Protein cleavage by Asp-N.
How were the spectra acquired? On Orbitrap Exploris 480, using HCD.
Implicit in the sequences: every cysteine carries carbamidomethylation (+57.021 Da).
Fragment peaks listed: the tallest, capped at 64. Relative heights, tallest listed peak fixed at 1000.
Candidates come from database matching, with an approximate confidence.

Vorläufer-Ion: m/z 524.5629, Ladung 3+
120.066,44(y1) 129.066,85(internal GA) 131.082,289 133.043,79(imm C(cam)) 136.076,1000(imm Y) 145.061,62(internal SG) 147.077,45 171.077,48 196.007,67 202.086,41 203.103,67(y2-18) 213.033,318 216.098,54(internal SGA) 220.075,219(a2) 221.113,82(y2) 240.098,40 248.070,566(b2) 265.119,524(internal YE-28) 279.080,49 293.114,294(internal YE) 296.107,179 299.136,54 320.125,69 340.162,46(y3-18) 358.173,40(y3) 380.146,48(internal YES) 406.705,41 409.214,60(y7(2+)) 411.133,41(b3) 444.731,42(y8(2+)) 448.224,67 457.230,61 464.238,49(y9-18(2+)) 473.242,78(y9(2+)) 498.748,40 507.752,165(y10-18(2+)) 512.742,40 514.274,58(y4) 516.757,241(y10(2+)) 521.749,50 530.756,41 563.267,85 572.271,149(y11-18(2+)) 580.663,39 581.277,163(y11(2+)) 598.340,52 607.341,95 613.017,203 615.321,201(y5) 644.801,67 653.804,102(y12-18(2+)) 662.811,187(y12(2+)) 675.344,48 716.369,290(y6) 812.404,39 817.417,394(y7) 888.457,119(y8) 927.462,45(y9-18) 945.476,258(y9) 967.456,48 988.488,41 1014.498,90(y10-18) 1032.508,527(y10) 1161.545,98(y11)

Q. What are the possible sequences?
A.
* SCYESGATTTRHTT | 99%

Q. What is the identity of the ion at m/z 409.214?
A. mz=409.214; ion=y7(2+); description=the last 7 residues (TTTRHTT), charge 2+

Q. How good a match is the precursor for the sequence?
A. The mass error is -0.8 ppm, as the calculated m/z is 524.5633.